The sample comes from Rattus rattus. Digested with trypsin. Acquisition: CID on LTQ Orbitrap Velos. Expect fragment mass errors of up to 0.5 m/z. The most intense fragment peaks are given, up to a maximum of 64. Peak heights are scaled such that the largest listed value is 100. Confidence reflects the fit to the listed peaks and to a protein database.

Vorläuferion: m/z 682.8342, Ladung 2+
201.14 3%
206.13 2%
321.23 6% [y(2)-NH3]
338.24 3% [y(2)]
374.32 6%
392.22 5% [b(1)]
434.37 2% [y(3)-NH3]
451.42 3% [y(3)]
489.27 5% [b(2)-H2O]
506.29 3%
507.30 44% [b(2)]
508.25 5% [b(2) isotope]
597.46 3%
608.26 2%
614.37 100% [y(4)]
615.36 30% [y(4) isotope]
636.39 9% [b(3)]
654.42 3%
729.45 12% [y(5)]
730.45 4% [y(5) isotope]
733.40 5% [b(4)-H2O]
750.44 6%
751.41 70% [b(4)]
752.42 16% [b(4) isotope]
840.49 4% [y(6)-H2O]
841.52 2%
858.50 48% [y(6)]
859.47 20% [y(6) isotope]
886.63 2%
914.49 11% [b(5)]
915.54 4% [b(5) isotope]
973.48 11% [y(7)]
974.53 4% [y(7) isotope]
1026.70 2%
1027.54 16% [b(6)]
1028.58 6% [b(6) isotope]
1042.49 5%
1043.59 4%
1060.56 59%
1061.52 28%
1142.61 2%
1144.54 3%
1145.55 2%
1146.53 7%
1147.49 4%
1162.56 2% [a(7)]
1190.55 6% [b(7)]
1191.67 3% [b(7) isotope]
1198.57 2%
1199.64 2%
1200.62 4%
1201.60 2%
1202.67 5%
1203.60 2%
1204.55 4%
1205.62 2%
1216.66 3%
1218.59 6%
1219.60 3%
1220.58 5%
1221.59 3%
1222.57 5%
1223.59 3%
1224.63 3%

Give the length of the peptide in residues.
8 residues long.

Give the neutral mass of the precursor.
1363.654 Da [(m/z − 1.00728) × 2].

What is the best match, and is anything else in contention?
1. [iTRAQ8plex]-SDEDYLYR (0.99)